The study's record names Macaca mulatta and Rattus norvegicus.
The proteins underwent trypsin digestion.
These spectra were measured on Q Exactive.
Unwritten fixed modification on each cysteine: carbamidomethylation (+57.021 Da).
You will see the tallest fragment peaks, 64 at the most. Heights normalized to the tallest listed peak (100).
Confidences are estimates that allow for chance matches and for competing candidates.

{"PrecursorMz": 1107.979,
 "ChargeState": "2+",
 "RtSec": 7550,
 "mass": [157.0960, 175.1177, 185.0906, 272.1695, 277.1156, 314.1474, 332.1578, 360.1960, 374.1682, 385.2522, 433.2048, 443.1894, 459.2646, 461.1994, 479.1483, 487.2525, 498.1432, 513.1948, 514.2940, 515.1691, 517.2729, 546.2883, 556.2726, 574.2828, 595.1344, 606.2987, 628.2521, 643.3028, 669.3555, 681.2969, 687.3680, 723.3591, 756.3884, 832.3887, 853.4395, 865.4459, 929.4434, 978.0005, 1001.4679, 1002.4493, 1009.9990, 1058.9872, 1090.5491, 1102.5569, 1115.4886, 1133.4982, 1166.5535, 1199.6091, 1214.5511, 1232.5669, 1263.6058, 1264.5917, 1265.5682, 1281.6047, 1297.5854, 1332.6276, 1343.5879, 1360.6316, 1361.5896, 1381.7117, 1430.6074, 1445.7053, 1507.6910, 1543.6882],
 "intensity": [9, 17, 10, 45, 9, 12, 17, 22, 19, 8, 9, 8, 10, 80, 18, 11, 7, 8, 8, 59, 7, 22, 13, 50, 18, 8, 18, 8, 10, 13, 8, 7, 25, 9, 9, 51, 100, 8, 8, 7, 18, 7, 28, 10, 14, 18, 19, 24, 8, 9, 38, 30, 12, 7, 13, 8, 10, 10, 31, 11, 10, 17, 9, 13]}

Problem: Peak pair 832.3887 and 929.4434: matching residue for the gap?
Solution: The residue mass of proline (P) is 97.0528, which matches the gap of 97.0547.

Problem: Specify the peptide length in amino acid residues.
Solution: Number of residues: 19.

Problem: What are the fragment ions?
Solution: y1 +R = 175.1177, y3 +GQ = 360.1960, y4 +V = 459.2646, y5 +M[Oxidation] = 606.2987, y7 +PE = 832.3887, y8 +P = 929.4434, y12 = 1361.5896, y12^2+ = 681.2969, b2 +SP = 185.0906, b3 +F = 332.1578, b4 +E = 461.1994, b5 +I = 574.2828, b6 +I = 687.3680, y8-CH4SO = 865.4459, y11-H3PO4 = 1166.5535, y12-H3PO4 = 1263.6058, y12-CH4SO = 1297.5854, y13-H3PO4 = 1430.6074, y14-H3PO4 = 1543.6882, b3-H2O = 314.1474, b4-H2O = 443.1894, b5-H2O = 556.2726, b6-H2O = 669.3555, b7-H3PO4 = 756.3884, b8-H3PO4 = 853.4395, a2 = 157.0960, a4 = 433.2048, a5 = 546.2883, parent-H3PO4^2+ = 1058.9872, internal FE = 277.1156, internal PFE = 374.1682, internal PFEI = 487.2525

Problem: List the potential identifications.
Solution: SPFEIIS[Phospho]PPAS[Phospho]PPEM[Oxidation]VGQR [99%]

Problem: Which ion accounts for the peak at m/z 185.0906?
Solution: m/z 185.0906, ion b2, the first 2 residues (SP), charge 1+.

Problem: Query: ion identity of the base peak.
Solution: The m/z 929.4434 peak is y8, meaning the last 8 residues (PPEMVGQR), charge 1+.

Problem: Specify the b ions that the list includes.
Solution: b2, b3, b4, b5 and b6.